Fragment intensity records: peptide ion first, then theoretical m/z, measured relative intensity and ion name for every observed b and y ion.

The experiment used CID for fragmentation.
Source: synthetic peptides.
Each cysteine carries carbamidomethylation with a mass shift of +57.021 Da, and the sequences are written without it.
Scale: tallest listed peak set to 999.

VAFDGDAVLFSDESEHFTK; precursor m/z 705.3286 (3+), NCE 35
m/z 248.1605 I 1 [y2]
m/z 266.6476 I 1 [y4 2+]
m/z 318.1812 I 10 [b3]
m/z 331.1689 I 1 [y5 2+]
m/z 395.2289 I 3 [y3]
m/z 433.2082 I 26 [b4]
m/z 439.2061 I 5 [y7 2+]
m/z 490.2296 I 6 [b5]
m/z 532.2878 I 9 [y4]
m/z 540.2357 I 5 [y9 2+]
m/z 605.2566 I 32 [b6]
m/z 613.7698 I 22 [y10 2+]
m/z 661.3304 I 88 [y5]
m/z 670.3119 I 63 [y11 2+]
m/z 676.2937 I 10 [b7]
m/z 719.8461 I 16 [y12 2+]
m/z 748.3624 I 6 [y6]
m/z 755.3646 I 23 [y13 2+]
m/z 775.3621 I 27 [b8]
m/z 812.8781 I 14 [y14 2+]
m/z 841.3889 I 164 [y15 2+]
m/z 860.3785 I 4 [b16 2+]
m/z 877.4050 I 6 [y7]
m/z 888.4462 I 5 [b9]
m/z 898.9023 I 187 [y16 2+]
m/z 933.9127 I 16 [b17 2+]
m/z 972.4365 I 999 [y17 2+]
m/z 984.4365 I 19 [b18 2+]
m/z 992.4319 I 9 [y8]
m/z 1035.5145 I 1 [b10]
m/z 1079.4640 I 11 [y9]
m/z 1122.5466 I 2 [b11]
m/z 1226.5323 I 10 [y10]
m/z 1237.5735 I 1 [b12]
m/z 1339.6165 I 4 [y11]
m/z 1438.6849 I 1 [y12]

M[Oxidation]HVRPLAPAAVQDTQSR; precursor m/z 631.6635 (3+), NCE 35
m/z 246.1323 I 9 [y4 2+]
m/z 262.1510 I 70 [y2]
m/z 270.6392 I 12 [b4 2+]
m/z 285.1016 I 49 [b2]
m/z 319.1656 I 19 [b5 2+]
m/z 367.6750 I 87 [y6 2+]
m/z 375.7076 I 70 [b6 2+]
m/z 384.1700 I 60 [b3]
m/z 390.2096 I 59 [y3]
m/z 411.2262 I 222 [b7 2+]
m/z 417.2092 I 99 [y7 2+]
m/z 452.7278 I 30 [y8 2+]
m/z 459.7525 I 107 [b8 2+]
m/z 488.2463 I 15 [y9 2+]
m/z 491.2572 I 259 [y4]
m/z 495.2711 I 408 [b9 2+]
m/z 530.7897 I 999 [b10 2+]
m/z 536.7727 I 804 [y10 2+]
m/z 540.2711 I 113 [b4]
m/z 572.2913 I 129 [y11 2+]
m/z 580.3239 I 923 [b11 2+]
m/z 606.2842 I 552 [y5]
m/z 637.3239 I 4 [b5]
m/z 644.3531 I 226 [b12 2+]
m/z 677.3597 I 78 [y13 2+]
m/z 701.8666 I 313 [b13 2+]
m/z 734.3428 I 907 [y6]
m/z 750.4080 I 88 [b6]
m/z 752.3904 I 96 [b14 2+]
m/z 755.4102 I 193 [y14 2+]
m/z 804.9445 I 323 [y15 2+]
m/z 821.4451 I 606 [b7]
m/z 833.4112 I 367 [y7]
m/z 859.9358 I 71 [b16 2+]
m/z 873.4739 I 112 [y16 2+]
m/z 904.4483 I 237 [y8]
m/z 918.4978 I 7 [b8]
m/z 975.4854 I 53 [y9]
m/z 989.5349 I 97 [b9]
m/z 1060.5720 I 170 [b10]
m/z 1072.5382 I 88 [y10]
m/z 1143.5753 I 11 [y11]
m/z 1159.6405 I 87 [b11]
m/z 1256.6593 I 1 [y12]
m/z 1402.7260 I 2 [b13]
m/z 1503.7737 I 2 [b14]

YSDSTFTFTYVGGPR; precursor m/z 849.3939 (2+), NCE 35
m/z 251.1026 I 10 [b2]
m/z 272.1717 I 25 [y2]
m/z 329.1932 I 98 [y3]
m/z 366.1296 I 56 [b3]
m/z 375.2007 I 2 [y7 2+]
m/z 386.2146 I 377 [y4]
m/z 453.1616 I 51 [b4]
m/z 485.2831 I 293 [y5]
m/z 499.2587 I 13 [y9 2+]
m/z 554.2093 I 84 [b5]
m/z 572.7929 I 4 [y10 2+]
m/z 623.3168 I 6 [y11 2+]
m/z 648.3464 I 453 [y6]
m/z 701.2777 I 137 [b6]
m/z 724.3463 I 8 [y13 2+]
m/z 749.3940 I 748 [y7]
m/z 802.3254 I 95 [b7]
m/z 896.4625 I 706 [y8]
m/z 949.3938 I 114 [b8]
m/z 997.5101 I 999 [y9]
m/z 1050.4415 I 75 [b9]
m/z 1144.5786 I 650 [y10]
m/z 1213.5048 I 56 [b10]
m/z 1245.6262 I 165 [y11]
m/z 1312.5732 I 115 [b11]
m/z 1332.6583 I 77 [y12]
m/z 1369.5947 I 49 [b12]
m/z 1426.6161 I 20 [b13]
m/z 1447.6852 I 46 [y13]
m/z 1523.6689 I 5 [b14]
m/z 1534.7173 I 5 [y14]

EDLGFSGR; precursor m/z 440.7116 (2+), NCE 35
m/z 175.1190 I 6 [y1]
m/z 232.1404 I 115 [y2]
m/z 245.0768 I 44 [b2]
m/z 262.1348 I 2 [y5 2+]
m/z 319.1725 I 999 [y3]
m/z 358.1609 I 41 [b3]
m/z 376.1903 I 3 [y7 2+]
m/z 415.1823 I 15 [b4]
m/z 466.2408 I 187 [y4]
m/z 523.2623 I 305 [y5]
m/z 562.2507 I 29 [b5]
m/z 636.3464 I 70 [y6]
m/z 649.2828 I 4 [b6]
m/z 706.3043 I 1 [b7]
m/z 751.3734 I 3 [y7]

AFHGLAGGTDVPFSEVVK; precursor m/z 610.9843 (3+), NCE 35
m/z 207.1002 I 1 [b4 2+]
m/z 219.1128 I 1 [b2]
m/z 246.1812 I 7 [y2]
m/z 263.6423 I 1 [b5 2+]
m/z 281.1658 I 1 [y5 2+]
m/z 345.2496 I 8 [y3]
m/z 356.1717 I 4 [b3]
m/z 356.1823 I 4 [b8 2+]
m/z 403.2263 I 590 [y7 2+]
m/z 406.7061 I 10 [b9 2+]
m/z 413.1932 I 5 [b4]
m/z 452.7606 I 61 [y8 2+]
m/z 464.2196 I 185 [b10 2+]
m/z 474.2922 I 13 [y4]
m/z 510.2740 I 8 [y9 2+]
m/z 513.7538 I 378 [b11 2+]
m/z 526.2772 I 8 [b5]
m/z 560.7979 I 7 [y10 2+]
m/z 561.3243 I 45 [y5]
m/z 562.2802 I 38 [b12 2+]
m/z 589.3086 I 9 [y11 2+]
m/z 597.3143 I 12 [b6]
m/z 617.8193 I 1 [y12 2+]
m/z 635.8144 I 7 [b13 2+]
m/z 653.3379 I 7 [y13 2+]
m/z 654.3358 I 6 [b7]
m/z 679.3304 I 7 [b14 2+]
m/z 708.3926 I 56 [y6]
m/z 711.3573 I 8 [b8]
m/z 738.3907 I 4 [y15 2+]
m/z 743.8517 I 5 [b15 2+]
m/z 793.3859 I 20 [b16 2+]
m/z 805.4454 I 999 [y7]
m/z 812.4050 I 21 [b9]
m/z 842.9201 I 52 [b17 2+]
m/z 880.4543 I 11 [y17 2+]
m/z 904.5139 I 26 [y8]
m/z 927.4319 I 146 [b10]
m/z 1019.5408 I 20 [y9]
m/z 1026.5004 I 216 [b11]
m/z 1585.7645 I 1 [b16]